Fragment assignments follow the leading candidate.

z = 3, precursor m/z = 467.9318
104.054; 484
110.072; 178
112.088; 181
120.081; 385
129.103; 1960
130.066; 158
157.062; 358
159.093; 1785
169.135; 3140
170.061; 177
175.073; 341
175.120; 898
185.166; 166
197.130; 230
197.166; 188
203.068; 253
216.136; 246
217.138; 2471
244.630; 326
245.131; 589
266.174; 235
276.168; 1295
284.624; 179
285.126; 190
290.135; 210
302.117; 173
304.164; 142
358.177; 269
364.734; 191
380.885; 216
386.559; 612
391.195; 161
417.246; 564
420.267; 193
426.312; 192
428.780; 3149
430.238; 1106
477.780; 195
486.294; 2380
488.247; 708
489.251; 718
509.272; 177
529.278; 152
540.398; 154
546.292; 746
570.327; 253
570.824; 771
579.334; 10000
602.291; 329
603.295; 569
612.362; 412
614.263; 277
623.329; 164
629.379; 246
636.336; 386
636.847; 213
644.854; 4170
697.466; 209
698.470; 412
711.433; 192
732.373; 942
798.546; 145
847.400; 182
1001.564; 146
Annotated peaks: 175.120 y_1 +R, 364.734 y_6++, 428.780 y_7++ +K, 486.294 y_8++ +D, 579.334 y_9++ +W, 386.559 y_9+++, 644.854 y_10++ +M, 430.238 y_10+++, 245.131 b_2 +LM, 612.362 y_5-NH3, 711.433 y_6-NH3, 420.267 y_7-NH3++, 477.780 y_8-NH3++, 570.327 y_9-H2O++, 570.824 y_9-NH3++, 636.336 y_10-NH3++, 217.138 a_2, 302.117 int. WD, 529.278 int. WDKV, 104.054 imm M, 112.088 imm R-NH3, 159.093 imm W
Peptide call: LMWDKVGIQRR (secure, 99%)
Modifications: none
Calculated monoisotopic mass: 1400.7711 Da
Precursor error: +1.8 ppm
Explained intensity: 63%
Backbone bonds with an ion: 6 of 10
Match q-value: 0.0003
Protein match: L-aspartate oxidase (DEACI_0555, A0A8S0WVX0)
Organism: Acididesulfobacillus acetoxydans
Order not shown by the fragments: V6-R10
Likely co-fragmented peptide: KILALTGVNPDTR, 3+, precursor 466.61. Ions: 276.168 y_2, 391.195 y_3, 426.312 b_4, 488.247 y_4, 602.291 y_5, 697.466 b_7

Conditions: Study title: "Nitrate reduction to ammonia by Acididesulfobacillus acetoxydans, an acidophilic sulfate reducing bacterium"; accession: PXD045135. organism=Acididesulfobacillus acetoxydans. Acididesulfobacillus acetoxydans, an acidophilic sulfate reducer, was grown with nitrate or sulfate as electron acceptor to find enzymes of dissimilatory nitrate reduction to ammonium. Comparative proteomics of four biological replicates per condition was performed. Conditions of this sample: strain: DSM 29876; material: cells; medium: anoxic basal medium with glycerol and yeast extract; time: mid-exponential phase; treatment: sulfate as electron acceptor (20 mM sulfate). Digested with trypsin. Acquisition: HCD on Orbitrap Exploris 480.